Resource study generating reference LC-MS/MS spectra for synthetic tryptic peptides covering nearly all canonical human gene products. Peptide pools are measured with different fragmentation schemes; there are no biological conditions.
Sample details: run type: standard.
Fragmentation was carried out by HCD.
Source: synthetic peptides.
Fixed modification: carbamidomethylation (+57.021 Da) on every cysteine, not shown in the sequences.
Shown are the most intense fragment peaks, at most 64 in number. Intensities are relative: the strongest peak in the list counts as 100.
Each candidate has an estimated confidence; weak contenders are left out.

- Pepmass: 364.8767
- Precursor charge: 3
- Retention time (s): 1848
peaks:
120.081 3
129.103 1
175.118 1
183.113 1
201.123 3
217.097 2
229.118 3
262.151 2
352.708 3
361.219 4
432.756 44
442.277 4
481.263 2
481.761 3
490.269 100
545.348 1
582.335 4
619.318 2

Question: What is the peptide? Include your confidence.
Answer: IDYRAIVSR
Match confidence: 0.99
Runners-up: none

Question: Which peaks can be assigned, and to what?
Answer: y1 at 175.118, a2 at 201.123, b2 at 229.118, y2 at 262.151, y3 at 361.219, y7^2 at 432.756, y8-H2O^2 at 481.263, y8-NH3^2 at 481.761, y8^2 at 490.269, b5 at 619.318

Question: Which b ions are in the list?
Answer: b2 and b5.

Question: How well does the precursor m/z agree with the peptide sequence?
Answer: theoretical_mz=364.8769; error=-0.4 ppm.

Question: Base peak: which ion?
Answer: The ion y8^2 accounts for m/z 490.269: the last 8 residues (DYRAIVSR), charge 2+.